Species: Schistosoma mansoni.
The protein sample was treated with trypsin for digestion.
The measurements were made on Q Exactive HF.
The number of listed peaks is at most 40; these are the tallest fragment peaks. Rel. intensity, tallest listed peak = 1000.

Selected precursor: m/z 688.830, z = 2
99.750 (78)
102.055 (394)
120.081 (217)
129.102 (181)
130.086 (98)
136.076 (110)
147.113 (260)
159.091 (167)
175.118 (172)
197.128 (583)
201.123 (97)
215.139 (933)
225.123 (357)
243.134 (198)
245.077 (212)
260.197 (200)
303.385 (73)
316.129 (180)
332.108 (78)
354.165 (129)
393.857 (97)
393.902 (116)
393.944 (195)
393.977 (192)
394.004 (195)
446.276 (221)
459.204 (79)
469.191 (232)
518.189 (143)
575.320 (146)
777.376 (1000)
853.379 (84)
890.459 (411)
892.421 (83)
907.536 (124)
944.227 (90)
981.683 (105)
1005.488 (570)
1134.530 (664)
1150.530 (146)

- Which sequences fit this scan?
  ELEDLSDEWLK
Match confidence: 99%

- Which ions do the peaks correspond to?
  a1 (102.055), y1-18 (129.102), y1-17 (130.086), y1 (147.113), imm. W (159.091), int(LS) (201.123), a2 (215.139), b2-18 (225.123), b2 (243.134), int(ED) (245.077), y2 (260.197), int(EW) (316.129), int(SDE) (332.108), b3-18 (354.165), y3 (446.276), b4-18 (469.191), int(SDEW) (518.189), y4 (575.320), y6 (777.376), y7 (890.459), y8 (1005.488), y9 (1134.530)

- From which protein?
  ADF-H domain-containing protein (A0A5K4FAN3), residues 124 to 134; number of other genes with the same peptide: 1.

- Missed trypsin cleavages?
  No site was missed.

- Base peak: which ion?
  What appears at m/z 777.376 is y6, namely the last 6 residues (SDEWLK), charge 1+.